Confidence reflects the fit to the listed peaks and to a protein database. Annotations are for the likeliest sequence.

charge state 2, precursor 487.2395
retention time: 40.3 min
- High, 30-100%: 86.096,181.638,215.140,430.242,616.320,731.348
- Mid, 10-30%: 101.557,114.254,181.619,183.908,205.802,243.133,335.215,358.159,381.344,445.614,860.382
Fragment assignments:
y(4): 430.242
y(5) +W: 616.320
y(6) +D: 731.348
y(7) +E: 860.382
b(2) +IE: 243.133
b(3) +D: 358.159
a(2): 215.140
immonium L/I: 86.096
Candidate: IEDWPTGR
Posterior probability: 99%
Mods: none
Formula: C43H64N12O14
Theoretical neutral mass: 972.4665 Da
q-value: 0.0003
Neutral mass: 972.464 Da
Order taken from the database: P5-R8

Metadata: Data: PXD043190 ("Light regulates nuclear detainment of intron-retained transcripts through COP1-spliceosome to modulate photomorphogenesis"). Sample organism: Arabidopsis thaliana. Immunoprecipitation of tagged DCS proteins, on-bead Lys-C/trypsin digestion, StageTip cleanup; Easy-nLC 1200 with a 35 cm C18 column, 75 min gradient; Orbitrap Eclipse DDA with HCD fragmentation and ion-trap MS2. Cleaved with trypsin. The technique used to fragment the peptides was HCD.